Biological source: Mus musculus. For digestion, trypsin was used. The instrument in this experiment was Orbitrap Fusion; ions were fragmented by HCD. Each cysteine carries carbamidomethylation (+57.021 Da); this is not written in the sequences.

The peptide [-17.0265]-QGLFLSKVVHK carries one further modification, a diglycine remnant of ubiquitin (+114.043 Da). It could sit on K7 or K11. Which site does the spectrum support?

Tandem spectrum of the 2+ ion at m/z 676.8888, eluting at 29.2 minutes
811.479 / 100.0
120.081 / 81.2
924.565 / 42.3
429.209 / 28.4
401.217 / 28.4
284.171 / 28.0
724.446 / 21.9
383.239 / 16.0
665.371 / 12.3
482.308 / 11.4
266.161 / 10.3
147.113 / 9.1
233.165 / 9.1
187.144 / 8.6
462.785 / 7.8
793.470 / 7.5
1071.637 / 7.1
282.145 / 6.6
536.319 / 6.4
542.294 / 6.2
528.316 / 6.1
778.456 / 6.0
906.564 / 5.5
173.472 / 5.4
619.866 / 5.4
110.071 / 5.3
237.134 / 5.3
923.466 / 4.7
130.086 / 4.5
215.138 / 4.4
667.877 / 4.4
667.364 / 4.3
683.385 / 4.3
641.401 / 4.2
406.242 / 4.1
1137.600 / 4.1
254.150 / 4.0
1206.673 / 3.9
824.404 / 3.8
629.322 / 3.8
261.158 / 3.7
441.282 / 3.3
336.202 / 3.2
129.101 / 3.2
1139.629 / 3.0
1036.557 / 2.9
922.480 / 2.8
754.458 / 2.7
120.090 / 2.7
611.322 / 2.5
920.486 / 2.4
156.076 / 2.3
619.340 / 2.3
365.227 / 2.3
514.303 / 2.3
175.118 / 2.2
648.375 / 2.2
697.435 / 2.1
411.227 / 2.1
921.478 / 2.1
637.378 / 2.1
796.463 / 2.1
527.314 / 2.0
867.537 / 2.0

[-17.0265]-QGLFLSK[+114.0429]VVHK, with K7 as the site. The observation of y2+ at 284.171, y3+ at 383.239 and y4+ at 482.308 is consistent with K7 and inconsistent with K11.

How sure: confident, 99%
Fragment assignments:
147.11	y1+ +K
284.17	y2+ +H
383.24	y3+ +V
482.31	y4+ +V
724.45	y5+ +K[+114.0429]
811.48	y6+ +S
406.24	y6++
924.57	y7+ +L
462.79	y7++
1071.64	y8+ +F
536.32	y8++
282.15	b3+ +[-17.0265]-QGL
429.21	b4+ +F
542.29	b5+ +L
1206.67	b10+
129.10	y1-H2O+
130.09	y1-NH3+
266.16	y2-H2O+
365.23	y3-H2O+
793.47	y6-H2O+
527.31	y8-H2O++
611.32	b6-H2O+
254.15	a3+
401.22	a4+
514.30	a5+
667.88	parent-H2O++
233.17	internal LF-CO
237.13	internal VH
261.16	internal LF
336.20	internal VVH
441.28	internal K[+114.0429]VV
528.32	internal SK[+114.0429]VV
110.07	imm(H)
120.08	imm(F)